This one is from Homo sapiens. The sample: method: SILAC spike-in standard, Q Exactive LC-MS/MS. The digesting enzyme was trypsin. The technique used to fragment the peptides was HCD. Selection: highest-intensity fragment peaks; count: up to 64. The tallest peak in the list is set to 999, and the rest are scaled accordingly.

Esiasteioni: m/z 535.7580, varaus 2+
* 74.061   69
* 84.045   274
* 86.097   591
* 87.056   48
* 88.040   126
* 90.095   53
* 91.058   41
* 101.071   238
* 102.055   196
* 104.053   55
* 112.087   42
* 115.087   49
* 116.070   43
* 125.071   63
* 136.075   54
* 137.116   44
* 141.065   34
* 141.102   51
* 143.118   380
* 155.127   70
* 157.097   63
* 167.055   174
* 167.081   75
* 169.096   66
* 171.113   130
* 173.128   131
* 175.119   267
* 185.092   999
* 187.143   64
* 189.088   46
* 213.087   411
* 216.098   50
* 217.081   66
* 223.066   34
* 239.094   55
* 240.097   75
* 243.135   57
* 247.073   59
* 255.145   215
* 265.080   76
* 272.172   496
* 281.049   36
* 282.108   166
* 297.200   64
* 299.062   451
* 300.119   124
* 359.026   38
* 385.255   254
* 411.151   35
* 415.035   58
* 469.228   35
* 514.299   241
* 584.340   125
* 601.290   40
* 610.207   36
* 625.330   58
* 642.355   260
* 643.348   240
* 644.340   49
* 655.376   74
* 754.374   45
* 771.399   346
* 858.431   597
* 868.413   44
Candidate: DPSQ(deam)QELPR (leaning, 75%); else DPSQQ(deam)ELPR (doubtful, 25%)
Protein match: Fatty acid synthase (FASN, P49327)
Protein positions: 1172-1180
Species: Homo sapiens
Fragment matches, assuming the first:
mz,ion
84.05,E-H2O immonium
86.10,L/I immonium
88.04,a1
101.07,Q immonium
102.06,E immonium
112.09,R-NH3 immonium
175.12,y1
185.09,a2
189.09,internal SQ(deam)-CO
213.09,b2
217.08,internal SQ(deam)
243.14,internal EL
255.15,y2-NH3
272.17,y2
282.11,b3-H2O
300.12,b3
385.26,y3
411.15,b4-H2O
514.30,y4
625.33,y5-NH3
642.36,y5
754.37,y6-NH3
771.40,y6
858.43,y7